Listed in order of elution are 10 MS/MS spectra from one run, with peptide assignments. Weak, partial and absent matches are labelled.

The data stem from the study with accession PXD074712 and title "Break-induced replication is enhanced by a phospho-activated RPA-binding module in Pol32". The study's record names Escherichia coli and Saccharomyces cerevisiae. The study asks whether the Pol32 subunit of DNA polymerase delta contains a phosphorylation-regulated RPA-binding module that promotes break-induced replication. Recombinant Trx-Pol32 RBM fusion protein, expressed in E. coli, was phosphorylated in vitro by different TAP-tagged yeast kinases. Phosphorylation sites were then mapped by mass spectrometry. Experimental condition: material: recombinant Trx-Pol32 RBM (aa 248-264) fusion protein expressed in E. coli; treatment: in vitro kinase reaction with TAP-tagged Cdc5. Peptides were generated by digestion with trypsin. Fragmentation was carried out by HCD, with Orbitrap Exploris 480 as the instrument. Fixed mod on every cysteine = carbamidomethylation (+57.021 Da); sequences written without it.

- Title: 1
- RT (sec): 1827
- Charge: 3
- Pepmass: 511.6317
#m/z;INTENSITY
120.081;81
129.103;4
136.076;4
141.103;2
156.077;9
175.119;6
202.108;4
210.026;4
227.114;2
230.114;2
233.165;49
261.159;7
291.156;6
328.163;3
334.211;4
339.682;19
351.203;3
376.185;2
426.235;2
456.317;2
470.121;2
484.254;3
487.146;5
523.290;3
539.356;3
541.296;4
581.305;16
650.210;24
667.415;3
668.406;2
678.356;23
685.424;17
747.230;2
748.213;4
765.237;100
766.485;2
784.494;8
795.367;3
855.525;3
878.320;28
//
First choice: KTLLTQVAPPGVTAH
Certainty: firm, 99%
Error: +0.7 ppm
Taxon: Escherichia coli
Termini: one end was not made by the enzyme
Fragment annotation: y1 156.077 | y2 227.114 | y6++ 291.156 | y3 328.163 | b6-H2O++ 334.211 | y7++ 339.682 | int. PPGV 351.203 | int. PGVTA 426.235 | b4 456.317 | y5 484.254 | int. PPGVTA 523.290 | b5-H2O 539.356 | y6 581.305 | b6-H2O 667.415 | y7 678.356 | b6 685.424 | b7-H2O 766.485 | b7 784.494 | b8 855.525

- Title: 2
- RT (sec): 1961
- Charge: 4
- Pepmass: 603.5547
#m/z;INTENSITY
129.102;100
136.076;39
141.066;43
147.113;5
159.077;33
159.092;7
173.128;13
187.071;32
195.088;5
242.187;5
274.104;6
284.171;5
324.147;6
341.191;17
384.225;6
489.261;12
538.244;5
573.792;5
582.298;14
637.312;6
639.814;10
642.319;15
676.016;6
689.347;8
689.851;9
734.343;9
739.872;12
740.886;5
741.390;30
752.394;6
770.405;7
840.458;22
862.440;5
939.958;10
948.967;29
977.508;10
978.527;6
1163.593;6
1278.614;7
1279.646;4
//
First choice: ADSLKPGTYTVDWHVVSVDGHK
Certainty: firm, 99%
Error: -0.8 ppm
Taxon: Escherichia coli
Termini: one end was not made by the enzyme
Fragment annotation: y1-H2O 129.102 | Imm-Y 136.076 | y1 147.113 | a2 159.077 | Imm-W 159.092 | b2 187.071 | int. GH 195.088 | int. LK 242.187 | b3 274.104 | y2 284.171 | int. WH 324.147 | y3 341.191 | int. KPGT 384.225 | y9++ 489.261 | int. VDWH 538.244 | y10-NH3++ 573.792 | y10++ 582.298 | y11++ 639.814 | y6 642.319 | y12++ 689.347 | y12++ isotope 689.851 | y13++ 739.872 | y7 741.390 | b8-H2O 752.394 | b8 770.405 | y8 840.458 | y17-H2O++ 939.958 | y17++ 948.967 | y9 977.508 | y10 1163.593 | y11 1278.614

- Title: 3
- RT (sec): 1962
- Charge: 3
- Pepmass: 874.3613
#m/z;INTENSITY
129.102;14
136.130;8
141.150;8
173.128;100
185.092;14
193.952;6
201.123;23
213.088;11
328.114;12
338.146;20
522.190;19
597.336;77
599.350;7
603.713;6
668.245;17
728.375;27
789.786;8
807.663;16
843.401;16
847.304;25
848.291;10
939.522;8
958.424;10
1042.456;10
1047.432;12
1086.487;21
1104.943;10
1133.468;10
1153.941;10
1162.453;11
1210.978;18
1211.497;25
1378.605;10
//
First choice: TVPDN(+0.98)GNYEHDYEGADDM(+15.99)PSHIK
Certainty: tentative, 50%
Could also be: TVPDN(+0.98)GNYEHDYEGADDMP(+15.99)SHIK (speculative, 20%); TVPDN(+0.98)GNYEHDYEGADDMPSH(+15.99)IK (speculative, 20%)
Taxon: Escherichia coli
Fragment annotation (first sequence): y1-H2O 129.102 | a2 173.128 | int. PS 185.092 | b2 201.123 | int. PD 213.088 | int. PDN(+0.98) 328.114 | y6 728.375 | y7 843.401 | y8 958.424 | y18++ 1047.432 | y10 1086.487 | y19++ 1104.943 | y20-NH3++ 1153.941 | y20++ 1162.453 | y21++ 1210.978 | y12 1378.605

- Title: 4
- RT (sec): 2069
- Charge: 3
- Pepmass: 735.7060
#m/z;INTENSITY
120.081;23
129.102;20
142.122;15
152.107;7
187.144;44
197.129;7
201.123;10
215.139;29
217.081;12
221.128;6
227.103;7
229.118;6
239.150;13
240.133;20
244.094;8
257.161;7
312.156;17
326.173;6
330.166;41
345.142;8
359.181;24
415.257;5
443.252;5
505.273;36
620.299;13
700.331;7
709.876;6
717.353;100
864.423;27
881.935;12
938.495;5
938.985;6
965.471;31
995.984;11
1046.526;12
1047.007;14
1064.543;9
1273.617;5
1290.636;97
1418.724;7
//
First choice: not identified

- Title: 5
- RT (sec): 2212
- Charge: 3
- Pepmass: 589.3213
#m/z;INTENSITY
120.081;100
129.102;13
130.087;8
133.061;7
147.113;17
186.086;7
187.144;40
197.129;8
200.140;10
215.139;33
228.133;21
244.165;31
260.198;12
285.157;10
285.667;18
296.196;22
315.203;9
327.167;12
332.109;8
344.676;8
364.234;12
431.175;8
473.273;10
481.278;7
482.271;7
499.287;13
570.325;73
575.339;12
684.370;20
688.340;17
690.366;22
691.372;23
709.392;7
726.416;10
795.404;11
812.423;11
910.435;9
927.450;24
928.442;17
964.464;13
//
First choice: LTVANLNIDQNPGTAPK
Certainty: fair, 75%
Fragment annotation: y1-H2O 129.102 | y1-NH3 130.087 | y1 147.113 | int. AN 186.086 | a2 187.144 | b2-H2O 197.129 | b2 215.139 | y5-H2O++ 228.133 | y2 244.165 | int. VAN 285.157 | y6++ 285.667 | b3-H2O 296.196 | y3 315.203 | int. PGTA 327.167 | y5 473.273 | b5-H2O 481.278 | b5 499.287 | y6 570.325 | y7 684.370 | b7-NH3 709.392 | b7 726.416 | y8-NH3 795.404 | y8 812.423 | y9-NH3 910.435 | y9 927.450

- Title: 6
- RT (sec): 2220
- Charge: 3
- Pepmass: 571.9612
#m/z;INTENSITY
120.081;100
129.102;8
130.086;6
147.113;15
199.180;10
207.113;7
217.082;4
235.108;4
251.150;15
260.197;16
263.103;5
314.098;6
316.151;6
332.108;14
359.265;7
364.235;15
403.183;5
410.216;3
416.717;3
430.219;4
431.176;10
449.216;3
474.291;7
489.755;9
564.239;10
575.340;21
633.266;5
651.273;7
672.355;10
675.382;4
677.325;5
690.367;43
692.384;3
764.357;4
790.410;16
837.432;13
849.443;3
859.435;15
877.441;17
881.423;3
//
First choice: IIHLT(-18.01)DDSFDTDVLK
Certainty: tentative, 40%
Could also be: IIHLTD(-18.01)DSFDTDVLK (speculative, 30%); IIHLTDD(-18.01)SFDTDVLK (speculative, 15%)
Taxon: Escherichia coli
Fragment annotation (first sequence): Imm-F 120.081 | y1-H2O 129.102 | y1-NH3 130.086 | y1 147.113 | a2 199.180 | int. SF-CO 207.113 | int. DT 217.082 | int. SF 235.108 | int. IH 251.150 | y2 260.197 | int. FD 263.103 | int. T(-18.01)DD 314.098 | int. TDV 316.151 | int. DTD 332.108 | y3 359.265 | b3 364.235 | y7-H2O++ 410.216 | b8-H2O++ 430.219 | int. DTDV 431.176 | int. HLT(-18.01)D 449.216 | y4 474.291 | y5 575.340 | y6-H2O 672.355 | b6 675.382 | y6 690.367 | b7 790.410 | y7 837.432 | a8 849.443 | b8-H2O 859.435 | b8 877.441

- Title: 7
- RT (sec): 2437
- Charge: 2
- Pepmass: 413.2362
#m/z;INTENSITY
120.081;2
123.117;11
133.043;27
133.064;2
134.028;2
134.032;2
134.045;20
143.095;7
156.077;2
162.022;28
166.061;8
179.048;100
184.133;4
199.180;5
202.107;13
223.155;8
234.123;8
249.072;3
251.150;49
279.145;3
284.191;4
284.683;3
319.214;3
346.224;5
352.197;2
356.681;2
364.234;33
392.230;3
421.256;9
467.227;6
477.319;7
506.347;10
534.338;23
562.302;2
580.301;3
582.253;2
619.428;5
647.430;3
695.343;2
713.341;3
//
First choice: IHILGIC
Certainty: good, 95%
Error: +0.0 ppm
Taxon: Escherichia coli
Termini: one end was not made by the enzyme
Fragment annotation: Imm-C(cam) 133.043 | y1 179.048 | a2 223.155 | b2 251.150 | b3-H2O 346.224 | b3 364.234 | int. HILG 421.256 | b4 477.319 | a5 506.347 | b5 534.338 | a6 619.428 | b6 647.430

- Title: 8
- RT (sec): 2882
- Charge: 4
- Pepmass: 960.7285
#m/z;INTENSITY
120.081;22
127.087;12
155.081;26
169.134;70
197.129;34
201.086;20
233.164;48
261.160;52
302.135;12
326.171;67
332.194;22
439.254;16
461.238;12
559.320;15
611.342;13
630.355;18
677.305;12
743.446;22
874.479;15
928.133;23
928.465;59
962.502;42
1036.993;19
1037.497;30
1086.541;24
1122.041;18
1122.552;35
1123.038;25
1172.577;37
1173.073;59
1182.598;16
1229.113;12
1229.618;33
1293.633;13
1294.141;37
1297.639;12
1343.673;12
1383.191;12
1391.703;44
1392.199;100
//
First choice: FLAETDQGPVPVEITAVEDD(-18.01)HVVVDGNHMLAGQNLK
Certainty: speculative, 30%
Could also be: FLAETDQGPVPVEITAVED(-18.01)DHVVVDGNHMLAGQNLK (speculative, 30%); FLAETDQGPVPVEITAVE(-18.01)DDHVVVDGNHMLAGQNLK (speculative, 25%)
Taxon: Escherichia coli
Fragment annotation (first sequence): Imm-F 120.081 | int. GP-CO 127.087 | int. GP 155.081 | int. PV-CO 169.134 | int. PV 197.129 | int. AE 201.086 | a2 233.164 | b2 261.160 | int. AET 302.135 | int. PVE 326.171 | b3 332.194 | int. PVEI 439.254 | b4 461.238 | y5 559.320 | int. PVEITA 611.342 | y6 630.355 | b6 677.305 | y7 743.446 | y8 874.479 | y26+++ 928.133 | y26+++ isotope 928.465 | y19++ 1036.993 | y19++ isotope 1037.497 | y20++ 1086.541 | y21++ 1122.041 | y21++ isotope 1122.552 | y22++ 1172.577 | b22++ 1173.073 | y11 1182.598 | y23++ 1229.113 | y23++ isotope 1229.618 | y24++ 1293.633 | y24++ isotope 1294.141 | y12 1297.639 | y26-NH3++ 1383.191 | y26++ 1391.703 | y26++ isotope 1392.199

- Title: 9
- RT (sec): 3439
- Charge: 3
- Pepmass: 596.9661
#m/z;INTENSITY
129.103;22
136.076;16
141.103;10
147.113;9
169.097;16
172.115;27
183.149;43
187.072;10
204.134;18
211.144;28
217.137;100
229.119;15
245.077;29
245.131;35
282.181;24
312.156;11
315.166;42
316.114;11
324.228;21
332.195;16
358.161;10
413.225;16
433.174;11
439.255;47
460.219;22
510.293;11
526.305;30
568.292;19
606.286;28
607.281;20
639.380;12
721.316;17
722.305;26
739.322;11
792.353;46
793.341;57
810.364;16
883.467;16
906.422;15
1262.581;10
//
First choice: no reliable match

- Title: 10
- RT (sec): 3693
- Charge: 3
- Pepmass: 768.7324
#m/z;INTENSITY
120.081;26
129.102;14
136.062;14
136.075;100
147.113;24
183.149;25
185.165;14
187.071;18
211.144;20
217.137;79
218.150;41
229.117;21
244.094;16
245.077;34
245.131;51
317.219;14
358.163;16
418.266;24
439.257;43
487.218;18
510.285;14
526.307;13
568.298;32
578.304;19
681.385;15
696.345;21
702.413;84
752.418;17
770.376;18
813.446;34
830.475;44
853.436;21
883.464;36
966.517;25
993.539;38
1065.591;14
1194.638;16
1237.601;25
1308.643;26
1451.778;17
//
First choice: MIAPILDEIADEYQGNLTVAK
Certainty: fair, 75%
Fragment annotation: y1-H2O 129.102 | Imm-Y 136.075 | y1 147.113 | int. PI-CO 183.149 | int. AD 187.071 | int. PI 211.144 | a2 217.137 | y2 218.150 | int. LD 229.117 | int. DE 245.077 | b2 245.131 | y3 317.219 | int. LDE 358.163 | y4 418.266 | int. PILD 439.257 | b5 526.307 | int. PILDE 568.298 | int. PILDEI 681.385 | y7 702.413 | y8-NH3 813.446 | y8 830.475 | b8 883.464 | y9 993.539 | y11 1237.601 | y12 1308.643